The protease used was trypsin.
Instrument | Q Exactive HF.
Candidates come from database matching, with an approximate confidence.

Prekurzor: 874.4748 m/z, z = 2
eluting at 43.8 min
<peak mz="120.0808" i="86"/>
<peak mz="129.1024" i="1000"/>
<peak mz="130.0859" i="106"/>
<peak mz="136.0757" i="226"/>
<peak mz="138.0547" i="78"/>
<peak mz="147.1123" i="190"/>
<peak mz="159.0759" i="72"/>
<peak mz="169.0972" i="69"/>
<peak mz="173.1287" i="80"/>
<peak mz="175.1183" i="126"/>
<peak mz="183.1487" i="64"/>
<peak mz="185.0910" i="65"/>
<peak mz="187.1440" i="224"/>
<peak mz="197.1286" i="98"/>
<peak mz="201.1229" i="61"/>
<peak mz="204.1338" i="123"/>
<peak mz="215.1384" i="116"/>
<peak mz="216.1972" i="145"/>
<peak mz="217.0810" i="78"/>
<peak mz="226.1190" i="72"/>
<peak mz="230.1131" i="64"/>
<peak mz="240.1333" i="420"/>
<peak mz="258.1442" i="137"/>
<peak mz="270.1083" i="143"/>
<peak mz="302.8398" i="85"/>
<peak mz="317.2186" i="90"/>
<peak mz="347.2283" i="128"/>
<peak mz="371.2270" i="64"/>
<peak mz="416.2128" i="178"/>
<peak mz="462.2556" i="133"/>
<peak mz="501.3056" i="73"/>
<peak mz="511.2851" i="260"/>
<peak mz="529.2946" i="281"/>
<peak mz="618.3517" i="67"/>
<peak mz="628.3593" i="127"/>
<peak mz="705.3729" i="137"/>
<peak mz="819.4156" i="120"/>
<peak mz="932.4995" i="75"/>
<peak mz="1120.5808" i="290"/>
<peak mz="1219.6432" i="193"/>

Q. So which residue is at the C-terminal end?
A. Lysine [K].

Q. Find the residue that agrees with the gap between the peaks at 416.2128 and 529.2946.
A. Observed 113.0818, residue mass 113.0841, matched to leucine or isoleucine (L/I).

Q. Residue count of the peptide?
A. Residue count: 17.

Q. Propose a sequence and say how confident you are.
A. ASEKLVSTINSGVDTVK (confidence 99%)

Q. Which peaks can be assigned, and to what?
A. y1-H2O (129.1024), internal-EK-H2O (240.1333), y11 (1120.5808), b5 (529.2946), b5-H2O (511.2851), internal-TI-CO (187.1440), y12 (1219.6432), y1 (147.1123), b4 (416.2128), b3-H2O (270.1083), internal-EK (258.1442), y7 (705.3729), y4 (462.2556), y3 (347.2283), b6 (628.3593), y8 (819.4156), internal-TI (215.1384), y1-NH3 (130.0859), internal-TI-H2O (197.1286), internal-TV-CO (173.1287), internal-SE (217.0810), y9 (932.4995), b2 (159.0759), y6 (618.3517), internal-EKL (371.2270), internal-TV (201.1229)

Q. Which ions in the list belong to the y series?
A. y1, y3, y4, y6, y7, y8, y9, y11 and y12.

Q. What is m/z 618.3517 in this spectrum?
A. m/z 618.3517 = y6; the last 6 residues (GVDTVK), charge 1+.

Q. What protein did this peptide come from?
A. Cell wall mannoprotein 1 (ALT_4931, A0AAN4TAP6, Aspergillus lentulus), residues 60 to 76; it is shared, with other genes numbering 3.